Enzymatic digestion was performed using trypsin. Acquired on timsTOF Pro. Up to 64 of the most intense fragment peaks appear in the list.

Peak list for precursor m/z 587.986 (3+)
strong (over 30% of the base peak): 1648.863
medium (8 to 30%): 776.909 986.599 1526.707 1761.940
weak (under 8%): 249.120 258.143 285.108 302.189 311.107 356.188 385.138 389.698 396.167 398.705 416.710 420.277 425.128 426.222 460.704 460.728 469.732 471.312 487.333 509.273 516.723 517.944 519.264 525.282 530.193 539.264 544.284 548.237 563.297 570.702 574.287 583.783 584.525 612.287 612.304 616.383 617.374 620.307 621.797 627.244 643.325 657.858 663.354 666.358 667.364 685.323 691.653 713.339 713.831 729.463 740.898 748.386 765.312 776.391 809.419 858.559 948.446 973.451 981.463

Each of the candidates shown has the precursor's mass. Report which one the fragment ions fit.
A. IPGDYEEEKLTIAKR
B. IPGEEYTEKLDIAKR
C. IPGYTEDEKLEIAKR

Final answer: C, IPGYTEDEKLEIAKR. Match counts for b and y ions: 3 for A, 3 for B and 7 for C.

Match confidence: 99%
Fragment assignments: [(1648.86, "y14"), (1761.94, "prec"), (986.60, "y8"), (616.38, "y5"), (487.33, "y4"), (729.46, "y6"), (420.28, "y7-H2O 2+"), (776.39, "y13 2+"), (666.36, "y11 2+"), (657.86, "y11-NH3 2+"), (548.24, "PGYTE internal")]
Apparently also in the isolation window: FEKPASYTGEDSVEFHVHGGR (4+, m/z 588.03): y4 426.22, y7 809.42, b9 981.46, y14 1526.71